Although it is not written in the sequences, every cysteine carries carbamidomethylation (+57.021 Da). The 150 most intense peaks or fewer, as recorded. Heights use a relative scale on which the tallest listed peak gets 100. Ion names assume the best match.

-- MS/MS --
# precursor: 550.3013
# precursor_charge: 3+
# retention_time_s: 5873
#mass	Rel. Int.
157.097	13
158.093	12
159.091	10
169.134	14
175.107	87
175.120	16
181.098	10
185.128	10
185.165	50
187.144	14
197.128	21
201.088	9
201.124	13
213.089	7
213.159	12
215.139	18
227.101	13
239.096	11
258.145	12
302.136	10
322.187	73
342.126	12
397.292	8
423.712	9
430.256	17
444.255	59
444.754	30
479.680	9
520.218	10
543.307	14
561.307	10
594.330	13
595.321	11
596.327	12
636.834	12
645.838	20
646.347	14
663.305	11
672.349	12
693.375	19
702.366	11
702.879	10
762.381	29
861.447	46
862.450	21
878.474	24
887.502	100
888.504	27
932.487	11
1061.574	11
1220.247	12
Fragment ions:
157.10,y2-H2O
175.11,y2
185.13,b2
187.14,int TL-CO
197.13,int TL-H2O
201.09,int AE
215.14,int TL
302.14,int AET
322.19,b3
342.13,int PDE
444.26,y9²⁺
444.75,y9²⁺ isotope
595.32,b11²⁺
636.83,b12-H2O²⁺
645.84,b12²⁺
663.31,b6
693.38,b13-H2O²⁺
702.37,b13²⁺
762.38,b7
861.45,b8
862.45,b8 isotope
887.50,y9
888.50,y9 isotope
First choice: IAHPDEVVKAETLAGV (secure)
Modifications: none; Precursor error: -0.7 ppm; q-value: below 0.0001; Source protein: 3-isopropylmalate dehydratase large subunit (leuC, O67078); Residues: 417-432; Precursor neutral mass: 1647.882 Da

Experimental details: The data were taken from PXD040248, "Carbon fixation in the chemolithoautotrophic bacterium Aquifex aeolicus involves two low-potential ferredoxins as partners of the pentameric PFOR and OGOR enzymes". Derived from Aquifex aeolicus. Recorded for this sample: strain: VF5; material: cells; medium: SME mineral medium with H2/CO2 and thiosulfate; time: late exponential phase; extract: soluble fraction. Protease used: trypsin. Spectra were recorded on Q Exactive using HCD fragmentation.